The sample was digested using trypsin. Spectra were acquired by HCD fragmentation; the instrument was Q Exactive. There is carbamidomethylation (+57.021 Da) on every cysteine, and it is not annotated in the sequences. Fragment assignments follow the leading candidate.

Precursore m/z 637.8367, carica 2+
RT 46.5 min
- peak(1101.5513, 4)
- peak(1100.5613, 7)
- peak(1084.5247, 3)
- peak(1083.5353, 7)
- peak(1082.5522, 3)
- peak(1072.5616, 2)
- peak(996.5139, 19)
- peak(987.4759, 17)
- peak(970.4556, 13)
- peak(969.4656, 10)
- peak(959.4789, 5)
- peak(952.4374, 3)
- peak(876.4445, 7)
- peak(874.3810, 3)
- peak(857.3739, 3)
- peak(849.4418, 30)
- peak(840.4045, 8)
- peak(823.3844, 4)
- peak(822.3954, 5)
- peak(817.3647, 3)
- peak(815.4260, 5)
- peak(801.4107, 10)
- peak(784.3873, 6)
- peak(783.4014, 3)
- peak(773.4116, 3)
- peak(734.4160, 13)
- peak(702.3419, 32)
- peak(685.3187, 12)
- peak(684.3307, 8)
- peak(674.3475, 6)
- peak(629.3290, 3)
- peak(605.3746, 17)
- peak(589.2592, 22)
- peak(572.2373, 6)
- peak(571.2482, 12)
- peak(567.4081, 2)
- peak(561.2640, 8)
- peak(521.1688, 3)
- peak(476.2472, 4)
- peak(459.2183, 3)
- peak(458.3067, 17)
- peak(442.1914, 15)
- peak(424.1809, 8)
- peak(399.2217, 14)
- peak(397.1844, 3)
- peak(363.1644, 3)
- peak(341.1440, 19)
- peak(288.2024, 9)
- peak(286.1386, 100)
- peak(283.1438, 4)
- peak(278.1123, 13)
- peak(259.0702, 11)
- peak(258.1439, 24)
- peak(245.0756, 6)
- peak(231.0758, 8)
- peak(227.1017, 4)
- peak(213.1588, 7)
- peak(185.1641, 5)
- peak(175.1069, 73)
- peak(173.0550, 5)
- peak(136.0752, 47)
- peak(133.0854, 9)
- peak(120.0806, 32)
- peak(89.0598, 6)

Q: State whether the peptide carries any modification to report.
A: No modifications to list.

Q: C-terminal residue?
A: Glycine, G.

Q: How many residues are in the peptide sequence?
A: 12 residues in total.

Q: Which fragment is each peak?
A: 286.1386 b3 | 175.1069 y2 | 120.0806 immonium F | 702.3419 int(PENTFI) | 258.1439 a3 | 589.2592 int(PENTF) | 341.1440 int(PEN) | 987.4759 b9 | 442.1914 int(PENT) | 399.2217 b4 | 970.4556 b9-NH3 | 969.4656 b9-H2O | 840.4045 b8 | 876.4445 y8 | 1100.5613 b10 | 1083.5353 b10-NH3 | 213.1588 int(IV) | 173.0550 b2 | 185.1641 int(IV-CO) | 822.3954 b8-H2O | 959.4789 a9 | 227.1017 int(PE) | 823.3844 b8-NH3 | 476.2472 int(NTFI) | 1082.5522 b10-H2O | 363.1644 int(NTF) | 1072.5616 a10

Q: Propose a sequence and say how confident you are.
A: DGLLPENTFIVG
Confidence: 99%
Lower-ranked matches: none in contention